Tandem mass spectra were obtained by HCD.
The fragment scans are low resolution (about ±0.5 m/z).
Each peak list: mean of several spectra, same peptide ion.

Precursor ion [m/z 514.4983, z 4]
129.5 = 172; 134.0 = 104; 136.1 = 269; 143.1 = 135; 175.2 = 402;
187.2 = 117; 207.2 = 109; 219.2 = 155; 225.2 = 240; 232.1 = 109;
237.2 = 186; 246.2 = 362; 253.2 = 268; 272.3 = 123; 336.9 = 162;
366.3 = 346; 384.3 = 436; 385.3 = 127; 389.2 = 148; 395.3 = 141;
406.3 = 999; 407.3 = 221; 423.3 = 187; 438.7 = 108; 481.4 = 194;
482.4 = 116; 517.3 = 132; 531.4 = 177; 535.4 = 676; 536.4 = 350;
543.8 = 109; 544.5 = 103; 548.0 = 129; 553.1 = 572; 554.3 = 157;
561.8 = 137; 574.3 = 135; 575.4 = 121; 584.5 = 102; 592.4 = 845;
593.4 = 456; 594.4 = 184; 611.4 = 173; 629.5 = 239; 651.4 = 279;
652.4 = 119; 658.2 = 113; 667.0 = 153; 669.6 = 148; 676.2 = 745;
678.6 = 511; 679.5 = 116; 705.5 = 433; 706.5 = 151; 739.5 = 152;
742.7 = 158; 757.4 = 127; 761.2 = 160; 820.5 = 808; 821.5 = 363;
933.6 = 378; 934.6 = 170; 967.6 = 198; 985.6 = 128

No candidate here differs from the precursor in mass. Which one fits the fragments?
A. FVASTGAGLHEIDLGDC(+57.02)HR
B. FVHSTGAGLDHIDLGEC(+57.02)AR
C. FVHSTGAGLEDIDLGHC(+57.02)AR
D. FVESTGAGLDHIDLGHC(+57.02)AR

Option: B; peptide: FVHSTGAGLDHIDLGEC(+57.02)AR.

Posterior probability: 99%
Fragment ions: 175.2 [y1] | 219.2 [a2] | 246.2 [y2] | 366.3 [b3-H2O] | 384.3 [b3] | 385.3 [b3 iso1] | 406.3 [y3] | 407.3 [y3 iso1] | 517.3 [y4-H2O] | 535.4 [y4] | 553.1 [b11-H2O++] | 574.3 [y5-H2O] | 592.4 [y5] | 611.4 [b6-H2O] | 629.5 [b6] | 667.0 [b13-H2O++] | 676.2 [b13++] | 678.6 [y12++] | 705.5 [y6] | 706.5 [y6 iso1] | 739.5 [b8-H2O] | 742.7 [y14++] | 757.4 [b8] | 761.2 [b15++] | 820.5 [y7] | 821.5 [y7 iso1] | 933.6 [y8] | 934.6 [y8 iso1] | 967.6 [b10-H2O] | 985.6 [b10]